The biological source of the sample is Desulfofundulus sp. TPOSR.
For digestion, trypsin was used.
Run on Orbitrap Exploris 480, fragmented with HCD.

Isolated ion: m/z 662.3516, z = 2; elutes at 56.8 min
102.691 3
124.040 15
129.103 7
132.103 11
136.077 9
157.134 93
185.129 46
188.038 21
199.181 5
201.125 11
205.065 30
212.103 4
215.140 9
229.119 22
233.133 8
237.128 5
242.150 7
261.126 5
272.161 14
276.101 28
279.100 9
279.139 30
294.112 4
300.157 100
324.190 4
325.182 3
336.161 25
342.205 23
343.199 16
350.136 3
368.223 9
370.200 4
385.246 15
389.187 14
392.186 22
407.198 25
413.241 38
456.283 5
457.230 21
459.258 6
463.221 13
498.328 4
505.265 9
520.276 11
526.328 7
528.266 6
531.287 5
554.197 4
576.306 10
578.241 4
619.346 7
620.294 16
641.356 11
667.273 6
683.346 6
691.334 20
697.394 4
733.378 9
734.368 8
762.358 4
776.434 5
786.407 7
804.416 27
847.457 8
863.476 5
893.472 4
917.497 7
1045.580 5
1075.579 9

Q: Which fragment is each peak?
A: y(1) 132.103, y(2) 279.139, y(3) 336.161, y(4) 407.198, y(5) 520.276, y(6) 683.346, b(2) 185.129, b(3) 300.157, b(4) 413.241, b(5) 526.328, b(6) 641.356, b(7) 804.416, b(8) 917.497, y(2)-CH4SO 215.140, y(2)-H2O 261.126, y(4)-CH4SO 343.199, y(4)-H2O 389.187, y(5)-CH4SO 456.283, y(6)-CH4SO 619.346, y(8)-CH4SO 847.457, y(10)-CH4SO 1075.579, b(7)-H2O 786.407, a(2) 157.134, a(3) 272.161, a(4) 385.246, a(5) 498.328, internal ID-CO 201.125, internal GM[Oxidation] 205.065, internal ID 229.119, internal IAG 242.150, internal AGM[Oxidation] 276.101, internal DY 279.100, internal IDL 342.205, internal LDY 392.186, internal DLLD 457.230, internal DYIA 463.221, internal LLDY 505.265, imm. Y 136.077

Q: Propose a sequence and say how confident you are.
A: AIDLLDYIAGM[Oxidation]L (99%)

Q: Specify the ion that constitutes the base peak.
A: m/z 300.157 represents b(3), namely the first 3 residues (AID), charge 1+.

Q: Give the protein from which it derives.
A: CBS domain-containing protein (SAMN02745219_00863, A0A1M6D8U4, Desulfofundulus thermosubterraneus), residues 155 to 166.